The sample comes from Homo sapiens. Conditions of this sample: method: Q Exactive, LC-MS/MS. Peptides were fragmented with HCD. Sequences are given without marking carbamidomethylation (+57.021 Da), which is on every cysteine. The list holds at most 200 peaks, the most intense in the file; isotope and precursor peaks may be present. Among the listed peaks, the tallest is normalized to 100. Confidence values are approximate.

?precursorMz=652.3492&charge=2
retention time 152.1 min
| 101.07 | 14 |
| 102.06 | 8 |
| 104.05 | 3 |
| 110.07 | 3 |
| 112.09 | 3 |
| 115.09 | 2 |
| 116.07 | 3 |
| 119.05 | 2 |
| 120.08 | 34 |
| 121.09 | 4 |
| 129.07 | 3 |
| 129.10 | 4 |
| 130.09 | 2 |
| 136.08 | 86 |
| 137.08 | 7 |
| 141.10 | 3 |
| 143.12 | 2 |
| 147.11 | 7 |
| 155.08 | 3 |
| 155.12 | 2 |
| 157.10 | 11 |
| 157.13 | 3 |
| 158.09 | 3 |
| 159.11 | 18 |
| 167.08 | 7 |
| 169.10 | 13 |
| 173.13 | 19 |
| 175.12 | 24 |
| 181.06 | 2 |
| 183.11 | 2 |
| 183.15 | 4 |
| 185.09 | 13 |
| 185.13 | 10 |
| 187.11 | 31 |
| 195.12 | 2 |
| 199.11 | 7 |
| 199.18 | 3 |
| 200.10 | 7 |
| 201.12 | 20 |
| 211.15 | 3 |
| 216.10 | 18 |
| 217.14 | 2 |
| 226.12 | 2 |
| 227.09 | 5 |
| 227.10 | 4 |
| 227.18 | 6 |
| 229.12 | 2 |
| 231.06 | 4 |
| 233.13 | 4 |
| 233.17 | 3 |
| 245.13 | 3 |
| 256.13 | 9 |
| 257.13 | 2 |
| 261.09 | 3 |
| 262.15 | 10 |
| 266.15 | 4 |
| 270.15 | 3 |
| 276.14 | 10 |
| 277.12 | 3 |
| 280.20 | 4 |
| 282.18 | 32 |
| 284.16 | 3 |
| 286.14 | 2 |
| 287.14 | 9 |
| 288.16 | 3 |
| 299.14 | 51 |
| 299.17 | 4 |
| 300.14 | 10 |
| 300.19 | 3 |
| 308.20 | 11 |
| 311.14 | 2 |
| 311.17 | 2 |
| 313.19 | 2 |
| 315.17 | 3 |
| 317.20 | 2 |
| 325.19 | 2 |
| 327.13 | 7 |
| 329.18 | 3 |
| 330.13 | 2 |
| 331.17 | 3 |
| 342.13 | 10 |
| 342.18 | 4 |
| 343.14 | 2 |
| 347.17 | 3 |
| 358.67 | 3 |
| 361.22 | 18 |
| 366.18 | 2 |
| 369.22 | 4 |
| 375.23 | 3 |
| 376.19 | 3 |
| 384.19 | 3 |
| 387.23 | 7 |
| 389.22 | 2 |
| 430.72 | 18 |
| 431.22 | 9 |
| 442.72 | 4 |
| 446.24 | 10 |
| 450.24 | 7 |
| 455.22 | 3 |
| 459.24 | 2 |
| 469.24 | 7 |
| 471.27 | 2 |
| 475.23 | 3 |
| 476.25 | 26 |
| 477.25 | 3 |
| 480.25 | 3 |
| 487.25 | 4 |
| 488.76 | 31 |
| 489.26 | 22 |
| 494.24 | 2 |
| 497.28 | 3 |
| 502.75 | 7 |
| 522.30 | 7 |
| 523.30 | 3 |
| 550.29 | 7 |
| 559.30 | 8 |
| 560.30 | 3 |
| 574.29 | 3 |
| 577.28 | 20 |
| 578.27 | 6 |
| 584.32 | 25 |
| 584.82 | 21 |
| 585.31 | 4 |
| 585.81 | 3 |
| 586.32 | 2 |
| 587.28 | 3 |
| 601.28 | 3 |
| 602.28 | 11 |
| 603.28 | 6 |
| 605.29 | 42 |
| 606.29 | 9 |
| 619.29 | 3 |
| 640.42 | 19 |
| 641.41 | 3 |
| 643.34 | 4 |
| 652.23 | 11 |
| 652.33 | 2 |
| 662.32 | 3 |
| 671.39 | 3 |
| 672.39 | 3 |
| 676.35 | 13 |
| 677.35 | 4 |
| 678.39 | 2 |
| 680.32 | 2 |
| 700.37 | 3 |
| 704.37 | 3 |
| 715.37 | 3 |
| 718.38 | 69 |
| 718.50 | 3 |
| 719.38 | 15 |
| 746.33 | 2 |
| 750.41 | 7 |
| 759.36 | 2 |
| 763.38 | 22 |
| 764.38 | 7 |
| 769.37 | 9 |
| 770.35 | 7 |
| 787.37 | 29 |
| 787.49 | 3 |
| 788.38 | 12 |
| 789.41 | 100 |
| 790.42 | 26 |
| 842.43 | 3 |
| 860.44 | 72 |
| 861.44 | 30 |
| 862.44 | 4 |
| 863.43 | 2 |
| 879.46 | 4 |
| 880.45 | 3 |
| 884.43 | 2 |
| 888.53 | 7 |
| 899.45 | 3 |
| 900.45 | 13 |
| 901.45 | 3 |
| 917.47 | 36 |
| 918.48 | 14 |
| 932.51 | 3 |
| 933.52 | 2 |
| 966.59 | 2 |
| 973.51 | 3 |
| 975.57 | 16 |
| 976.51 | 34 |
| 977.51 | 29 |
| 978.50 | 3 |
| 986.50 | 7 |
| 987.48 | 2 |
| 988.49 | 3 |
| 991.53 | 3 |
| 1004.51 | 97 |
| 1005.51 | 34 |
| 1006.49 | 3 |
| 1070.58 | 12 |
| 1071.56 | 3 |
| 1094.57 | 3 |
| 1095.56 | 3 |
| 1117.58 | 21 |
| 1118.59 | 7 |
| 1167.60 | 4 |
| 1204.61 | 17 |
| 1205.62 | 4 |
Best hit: VSLSQALEDVSR
Match confidence: 99%
Modified residues: none
Chemical formula: C54H94N16O21
Precursor error: +4.5 ppm
Intensity explained: 44%
Bonds covered: 10 of 11
Peaks accounted for:
ion	m/z
immonium Q	101.07
immonium E	102.06
immonium R-NH3	112.09
internal AL-CO	157.13
y1-NH3	158.09
a2	159.11
b2-H2O	169.10
internal SL-CO	173.13
y1	175.12
internal SL-H2O	183.11
internal AL	185.13
b2	187.11
internal QA	200.10
internal SL	201.12
internal SQ	216.10
y2-NH3	245.13
y2	262.15
internal SLS-H2O	270.15
b3-H2O	282.18
internal SQA	287.14
internal SLS	288.16
b3	300.19
internal LSQ-H2O	311.17
internal QAL	313.19
internal LSQ	329.18
y3	361.22
b4-H2O	369.22
b4	387.23
y8-H2O++	450.24
y8++	459.24
y4	476.25
y9-NH3++	494.24
b5-H2O	497.28
y9++	502.75
y10-H2O++	550.29
y10++	559.30
y5-H2O	587.28
y5	605.29
y5 isotope	606.29
parent-H2O++	643.34
y6-H2O	700.37
y6	718.38
y6 isotope	719.38
y7	789.41
y7 isotope	790.42
y8-NH3	900.45
y8-NH3 isotope	901.45
y8	917.47
y8 isotope	918.48
y9-H2O	986.50
y9-NH3	987.48
y9-NH3 isotope	988.49
y9	1004.51
y9 isotope	1005.51
y10	1117.58
y10 isotope	1118.59